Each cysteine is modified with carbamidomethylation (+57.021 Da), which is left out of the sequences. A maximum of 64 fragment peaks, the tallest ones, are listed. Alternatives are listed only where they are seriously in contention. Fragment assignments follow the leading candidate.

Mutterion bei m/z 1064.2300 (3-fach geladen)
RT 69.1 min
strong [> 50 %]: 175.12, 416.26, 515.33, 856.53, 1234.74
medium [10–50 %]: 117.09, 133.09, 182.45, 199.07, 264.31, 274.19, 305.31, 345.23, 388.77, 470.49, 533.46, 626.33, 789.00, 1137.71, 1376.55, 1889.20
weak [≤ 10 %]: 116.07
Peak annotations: y1 (175.12), y2 (274.19), y3 (345.23), y4 (416.26), y5 (515.33), y8 (856.53), y11 (1137.71), y12 (1234.74)
Call: PHGPCVAPTPPVRVMACEPPALVELVAAVR - high, 90%
Intensity explained: 66%
Source protein: Soluble scavenger receptor cysteine-rich domain-containing protein SSC5D (SSC5D, A1L4H1)
Protein's organism: Homo sapiens
Precursor neutral mass: 3189.668 Da
Residues whose order the peaks leave open: P1-E18, P20-L22, V23-L25

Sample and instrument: The sample was sourced from Homo sapiens. Fragmentation | HCD.